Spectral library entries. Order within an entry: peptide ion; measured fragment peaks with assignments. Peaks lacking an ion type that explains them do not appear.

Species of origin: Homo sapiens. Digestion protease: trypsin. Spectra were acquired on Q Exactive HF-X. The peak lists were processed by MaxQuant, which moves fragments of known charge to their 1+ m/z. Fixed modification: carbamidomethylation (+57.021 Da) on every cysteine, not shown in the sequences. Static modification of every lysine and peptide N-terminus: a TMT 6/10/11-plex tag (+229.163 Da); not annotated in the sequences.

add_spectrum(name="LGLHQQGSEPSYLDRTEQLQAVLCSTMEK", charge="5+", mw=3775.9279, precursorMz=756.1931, peaks={101.071: (197, "Q immonium"), 104.053: (71, "M immonium"), 110.072: (170, "H immonium"), 133.043: (132, "C(cam) immonium"), 136.076: (179, "Y immonium"), 230.171: (1000, "tag ion"), 343.255: (87, "b1"), 376.277: (725, "y1"), 505.320: (484, "y2"), 513.361: (99, "b3"), 636.361: (281, "y3"), 650.422: (209, "b4"), 737.407: (116, "y4"), 778.479: (236, "b5"), 824.441: (155, "y5"), 906.538: (197, "b6"), 963.561: (133, "b7"), 984.469: (112, "y6"), 1032.583: (82, "b8-H2O"), 1050.591: (97, "b8"), 1161.623: (160, "b9-H2O"), 1179.636: (422, "b9"), 1345.710: (69, "b11-H2O"), 2141.093: (190, "b17"), 2252.132: (78, "b18-NH3"), 2269.155: (177, "b18"), 2382.234: (363, "b19"), 2510.292: (374, "b20"), 2581.330: (155, "b21")})
Confidence in the match: firm, 99%

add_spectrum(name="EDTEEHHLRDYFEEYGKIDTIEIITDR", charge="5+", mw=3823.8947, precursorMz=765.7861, peaks={102.055: (267, "E immonium"), 110.072: (633, "H immonium"), 120.081: (429, "F immonium"), 136.076: (430, "Y immonium"), 175.120: (556, "y1"), 215.140: (128, "internal TI"), 230.171: (1000, "tag ion"), 243.135: (96, "internal IE"), 273.121: (76, "y2-NH3"), 374.170: (155, "y3-NH3"), 391.195: (261, "y3"), 474.242: (205, "b2"), 504.279: (302, "y4"), 617.364: (269, "y5"), 643.402: (89, "internal GKID"), 704.332: (139, "b4"), 746.407: (261, "y6"), 833.376: (216, "b5"), 960.538: (104, "y8"), 970.434: (150, "b6"), 1491.708: (383, "b10"), 1602.931: (166, "y12"), 1626.775: (83, "a11"), 1654.771: (173, "b11"), 1773.844: (113, "a12"), 1801.846: (167, "b12"), 1930.885: (364, "b13"), 2059.927: (351, "b14"), 2637.272: (252, "b17"), 2865.385: (342, "b19"), 2948.420: (133, "b20-H2O"), 2966.433: (110, "b20")})
Confidence in the match: firm, 99%